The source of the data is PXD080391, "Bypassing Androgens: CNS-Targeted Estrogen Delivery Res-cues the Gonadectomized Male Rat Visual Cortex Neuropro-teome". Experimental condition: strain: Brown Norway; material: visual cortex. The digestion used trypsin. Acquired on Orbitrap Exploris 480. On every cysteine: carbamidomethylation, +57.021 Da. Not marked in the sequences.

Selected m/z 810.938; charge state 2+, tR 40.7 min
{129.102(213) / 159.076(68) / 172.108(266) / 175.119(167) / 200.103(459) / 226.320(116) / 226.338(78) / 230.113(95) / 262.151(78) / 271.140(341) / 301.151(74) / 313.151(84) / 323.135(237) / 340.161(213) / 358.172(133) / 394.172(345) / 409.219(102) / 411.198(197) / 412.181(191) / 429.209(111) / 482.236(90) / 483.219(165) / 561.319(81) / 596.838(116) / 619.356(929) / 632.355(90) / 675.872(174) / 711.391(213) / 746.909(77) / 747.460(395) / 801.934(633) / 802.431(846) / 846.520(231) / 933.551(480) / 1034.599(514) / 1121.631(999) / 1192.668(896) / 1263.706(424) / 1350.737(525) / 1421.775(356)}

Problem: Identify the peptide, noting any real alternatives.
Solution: QAASAASTSVKPIFSR, confident, 99%

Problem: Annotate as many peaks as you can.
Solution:
1121.631: y10
619.356: y5
1192.668: y11
802.431: precursor-NH3^2
801.934: precursor-H2O^2
1350.737: y13
1034.599: y9
933.551: y8
200.103: b2
1263.706: y12
1421.775: y14
271.140: b3
172.108: a2
846.520: y7
340.161: b4-H2O
711.391: y14^2
411.198: b5-H2O
412.181: b5-NH3
675.872: y13^2
175.119: y1
483.219: b6-NH3
358.172: b4
596.838: y11^2
429.209: b5
409.219: y3
230.113: internal-AAS
632.355: y12^2
482.236: b6-H2O
561.319: y10^2
262.151: y2
746.909: y15^2
301.151: internal-AASA
159.076: internal-AS

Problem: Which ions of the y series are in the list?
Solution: y1, y2, y3, y5, y7, y8, y9, y10, y11, y12, y13, y14 and y15.

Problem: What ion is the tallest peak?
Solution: Ion: y10. m/z: 1121.631. Corresponds to the last 10 residues (STSVKPIFSR), charge 1+.